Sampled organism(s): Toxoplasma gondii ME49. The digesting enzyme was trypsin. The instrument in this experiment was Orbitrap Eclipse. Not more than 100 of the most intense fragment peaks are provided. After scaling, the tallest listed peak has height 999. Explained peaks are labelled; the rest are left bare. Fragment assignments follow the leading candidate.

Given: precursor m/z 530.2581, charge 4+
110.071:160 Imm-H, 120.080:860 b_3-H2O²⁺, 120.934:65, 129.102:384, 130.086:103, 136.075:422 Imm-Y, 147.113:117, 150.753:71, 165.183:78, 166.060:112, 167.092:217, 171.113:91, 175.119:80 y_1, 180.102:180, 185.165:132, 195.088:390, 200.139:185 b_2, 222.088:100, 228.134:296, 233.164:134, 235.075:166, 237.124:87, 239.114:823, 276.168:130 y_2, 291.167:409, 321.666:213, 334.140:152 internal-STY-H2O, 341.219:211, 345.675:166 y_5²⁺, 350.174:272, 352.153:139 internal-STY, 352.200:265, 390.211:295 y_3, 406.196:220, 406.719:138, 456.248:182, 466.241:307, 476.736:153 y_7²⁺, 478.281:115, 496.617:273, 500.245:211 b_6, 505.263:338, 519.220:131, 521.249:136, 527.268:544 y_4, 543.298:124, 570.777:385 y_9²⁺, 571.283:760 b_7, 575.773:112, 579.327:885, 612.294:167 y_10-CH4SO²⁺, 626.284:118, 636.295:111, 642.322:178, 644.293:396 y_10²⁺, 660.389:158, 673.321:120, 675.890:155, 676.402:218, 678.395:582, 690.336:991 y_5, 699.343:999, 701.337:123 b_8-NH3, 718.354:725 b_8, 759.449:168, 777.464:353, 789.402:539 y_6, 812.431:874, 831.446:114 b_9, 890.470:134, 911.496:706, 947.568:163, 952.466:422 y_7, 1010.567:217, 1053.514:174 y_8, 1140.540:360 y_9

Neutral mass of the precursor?
In daltons, 2117.003, from (m/z − 1.00728) × 4.

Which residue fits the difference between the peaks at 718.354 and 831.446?
It works out to 113.092, which fits leucine or isoleucine (L/I) (residue mass 113.084).

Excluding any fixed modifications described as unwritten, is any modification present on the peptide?
The answer is yes: oxidation on M10.

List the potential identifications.
AKGDAGAFLM(ox)STYVYHNTR
Assignment confidence: 0.99
Runners-up: none close

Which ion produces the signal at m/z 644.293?
m/z 644.293: y_10²⁺, the last 10 residues (MSTYVYHNTR), charge 2+.

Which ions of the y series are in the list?
y1, y2, y3, y4, y5, y6, y7, y8, y9 and y10.

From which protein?
Inositol polyphosphate-related phosphatase domain-containing protein (TGME49_202200, S8GNW3), residues 751 to 769.